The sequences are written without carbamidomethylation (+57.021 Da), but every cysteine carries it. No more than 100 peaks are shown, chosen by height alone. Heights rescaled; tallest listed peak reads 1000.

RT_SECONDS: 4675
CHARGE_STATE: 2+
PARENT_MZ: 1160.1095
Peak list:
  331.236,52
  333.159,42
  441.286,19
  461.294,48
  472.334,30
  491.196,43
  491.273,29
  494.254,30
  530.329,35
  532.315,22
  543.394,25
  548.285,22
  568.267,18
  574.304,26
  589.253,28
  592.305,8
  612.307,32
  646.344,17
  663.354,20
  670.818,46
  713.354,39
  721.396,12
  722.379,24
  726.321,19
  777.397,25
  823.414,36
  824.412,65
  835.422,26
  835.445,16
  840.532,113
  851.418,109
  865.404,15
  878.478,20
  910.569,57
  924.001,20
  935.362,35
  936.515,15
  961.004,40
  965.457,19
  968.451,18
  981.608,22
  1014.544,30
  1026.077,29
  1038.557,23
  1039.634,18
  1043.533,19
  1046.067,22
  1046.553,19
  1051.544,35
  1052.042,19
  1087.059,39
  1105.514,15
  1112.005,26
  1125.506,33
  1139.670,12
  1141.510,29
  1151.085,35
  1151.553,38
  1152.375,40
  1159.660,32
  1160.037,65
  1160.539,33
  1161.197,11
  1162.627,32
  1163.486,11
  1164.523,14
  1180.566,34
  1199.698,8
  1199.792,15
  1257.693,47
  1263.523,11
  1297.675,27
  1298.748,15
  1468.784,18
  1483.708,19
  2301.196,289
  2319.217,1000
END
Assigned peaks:
331.236,y3 +LAK
530.329,y5 +AQ
910.569,y9
981.608,y10 +A
1139.670,y12 +TG
1468.784,y17
491.273,b4
592.305,b5 +T
663.354,b6 +A
851.418,b8 +GM
965.457,b10 +GG
1180.566,b13 +GTG
574.304,b5-H2O
1105.514,b12-H2O
823.414,a8
1151.085,parent-H2O^2
2319.217,parent
Sequences that fit:
#1 MVFITAGMGGGTGTGAAPVIAQLAK (0.90)
Monoisotopic mass: 2318.2127 Da; Share of listed intensity explained: 44%; Bonds covered: 10 of 24; From protein: Cell division protein FtsZ (ftsZ, A0A1J7CQR7)

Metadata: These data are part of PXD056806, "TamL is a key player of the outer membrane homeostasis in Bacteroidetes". Sampled organism(s): Flavobacterium johnsoniae. The sample: medium: CYE medium. The digest was prepared with trypsin. Acquisition instrument: timsTOF Pro.